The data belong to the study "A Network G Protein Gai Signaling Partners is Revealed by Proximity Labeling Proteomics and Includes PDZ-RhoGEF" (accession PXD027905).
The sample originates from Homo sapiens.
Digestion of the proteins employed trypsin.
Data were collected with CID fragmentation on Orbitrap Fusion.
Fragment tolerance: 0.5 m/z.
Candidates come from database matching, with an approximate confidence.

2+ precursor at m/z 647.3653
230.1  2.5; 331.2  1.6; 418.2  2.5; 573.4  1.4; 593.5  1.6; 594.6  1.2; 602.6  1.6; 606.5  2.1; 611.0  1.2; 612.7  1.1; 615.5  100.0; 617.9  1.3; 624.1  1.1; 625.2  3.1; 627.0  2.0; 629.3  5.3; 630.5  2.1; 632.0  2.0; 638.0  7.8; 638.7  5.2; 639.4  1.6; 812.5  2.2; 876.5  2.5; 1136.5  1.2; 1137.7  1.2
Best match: (tmt)-TSPGM(ox)AQK(tmt) [90%]
Mods: a TMT 6/10/11-plex tag on the N-terminus, oxidation on M5 and a TMT 6/10/11-plex tag on K8
Calculated mass: 1292.7164 Da
Matched intensity: 3%
Cleavages seen: 1 of 7
Source protein: Microtubule cross-linking factor 1 (MTCL1, Q9Y4B5)
Protein positions: 1729-1736
Organism: Homo sapiens
Fragment annotation: {"b2": 418.2, "y6": 876.5}